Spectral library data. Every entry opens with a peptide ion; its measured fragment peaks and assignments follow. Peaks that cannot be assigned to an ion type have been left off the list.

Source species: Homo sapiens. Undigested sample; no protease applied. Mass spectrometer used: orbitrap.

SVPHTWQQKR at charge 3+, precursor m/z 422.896
101.071/0.025 = immonium Q
110.072/0.197 = immonium H
112.087/0.080 = immonium R-NH3
159.113/1.000 = a2
175.119/0.350 = y1
187.108/0.137 = b2
303.217/0.023 = y2
414.238/0.030 = y3-NH3
431.276/0.030 = y3
559.337/0.033 = y4
745.420/0.080 = y5
828.456/0.030 = y6-H2O
846.460/0.167 = y6
965.503/0.214 = y7-H2O
983.519/0.312 = y7
1062.560/0.060 = y8-H2O
1080.590/0.506 = y8
Chance of being right: 99%

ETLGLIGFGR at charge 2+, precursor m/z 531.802
84.044/0.092 = immonium E-H2O
86.097/1.000 = immonium L/I
102.056/0.252 = a1
120.081/0.658 = immonium F
175.120/0.107 = y1
203.104/0.095 = a2
213.087/0.245 = b2-H2O
231.096/0.084 = b2
326.173/0.217 = b3-H2O
383.192/0.342 = b4-H2O
436.232/0.636 = y4
549.316/0.681 = y5
662.399/0.086 = y6
719.419/0.542 = y7
832.503/0.172 = y8
Chance of being right: 99%

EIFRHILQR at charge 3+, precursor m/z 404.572
84.045/0.072 = immonium E-H2O
86.097/0.552 = immonium L/I
101.072/0.015 = immonium Q
102.056/0.060 = a1
110.072/0.147 = immonium H
112.087/0.049 = immonium R-NH3
120.081/0.119 = immonium F
175.119/0.164 = y1
215.139/0.216 = a2
242.151/0.015 = internal LQ
243.134/0.016 = b2
265.178/0.010 = y4^2
303.178/0.154 = y2
333.180/0.060 = b5-H2O^2
342.186/0.010 = b5^2
361.556/0.011 = y8^3
416.262/0.604 = y3
510.294/0.012 = b8-H2O^2
528.295/0.169 = b4-H2O
529.353/0.152 = y4
546.307/0.048 = b4
655.372/0.013 = a5
665.355/0.277 = b5-H2O
683.364/0.104 = b5
778.433/0.068 = b6-H2O
822.509/0.116 = y6
952.550/0.097 = y7-NH3
969.575/1.000 = y7
1082.659/0.233 = y8
Chance of being right: 99%

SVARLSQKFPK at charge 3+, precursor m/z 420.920
101.108/0.011 = immonium K
120.081/0.030 = immonium F
129.103/0.152 = y1-H2O
130.086/0.022 = y1-NH3
147.113/0.063 = y1
159.113/0.776 = a2
187.108/0.098 = b2
226.155/0.101 = y2-H2O
244.166/0.324 = y2
391.235/0.092 = y3
391.910/0.015 = y10^3
414.246/0.019 = b4
519.333/0.017 = y4
529.316/0.050 = y9-NH3^2
614.365/0.014 = b6
742.425/0.023 = b7
999.581/0.047 = b9-H2O
1017.588/0.038 = b9
1056.621/0.186 = y9-H2O
1074.645/1.000 = y9
1173.710/0.165 = y10
Chance of being right: 99%

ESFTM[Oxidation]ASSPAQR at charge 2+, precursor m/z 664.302
101.071/0.012 = immonium Q
102.056/0.024 = a1
112.088/0.012 = immonium R-NH3
120.081/0.386 = immonium F
167.081/0.015 = internal SP-H2O
175.120/0.152 = y1
185.092/0.058 = internal SP
189.088/0.017 = a2
191.085/0.022 = internal M[Oxidation]A-CO
199.072/0.076 = b2-H2O
217.083/0.065 = b2
219.080/0.023 = internal M[Oxidation]A
221.129/0.069 = internal FT-CO
231.082/0.039 = internal TM[Oxidation]-H2O
249.090/0.085 = internal TM[Oxidation]
249.122/0.031 = internal FT
286.152/0.016 = y2-NH3
303.176/0.018 = y2
320.129/0.022 = internal TM[Oxidation]A
323.172/0.021 = y6^2
346.141/0.091 = b3-H2O
400.205/0.018 = y8-CH4SO^2
432.206/0.032 = y8^2
447.188/0.114 = b4-H2O
465.193/0.016 = b4
471.268/0.378 = y4
473.726/0.015 = y9-H2O^2
547.261/0.081 = y10-H2O^2
558.297/0.339 = y5
591.269/0.029 = y11-NH3^2
594.223/0.065 = b5-H2O
645.332/0.639 = y6
716.368/1.000 = y7
799.409/0.281 = y8-CH4SO
863.403/0.386 = y8
900.454/0.185 = y9-CH4SO
964.454/0.343 = y9
Chance of being right: 99%

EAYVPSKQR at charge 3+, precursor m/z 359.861
84.045/0.039 = immonium E-H2O
84.081/0.017 = immonium K-NH3
102.056/0.018 = a1
136.076/0.261 = immonium Y
157.097/0.018 = internal PS-CO
173.092/0.016 = a2
175.120/0.019 = y1
183.077/0.040 = b2-H2O
185.092/0.019 = internal PS
207.112/0.015 = internal AY-CO
235.108/0.016 = internal AY
235.144/0.143 = internal YV-CO
259.655/0.011 = y4^2
263.138/0.018 = internal YV
303.177/0.020 = y2
346.139/0.018 = b3-H2O
431.274/0.049 = y3
518.306/0.201 = y4
597.347/0.040 = y5-H2O
615.358/1.000 = y5
714.416/0.107 = y6
Chance of being right: 99%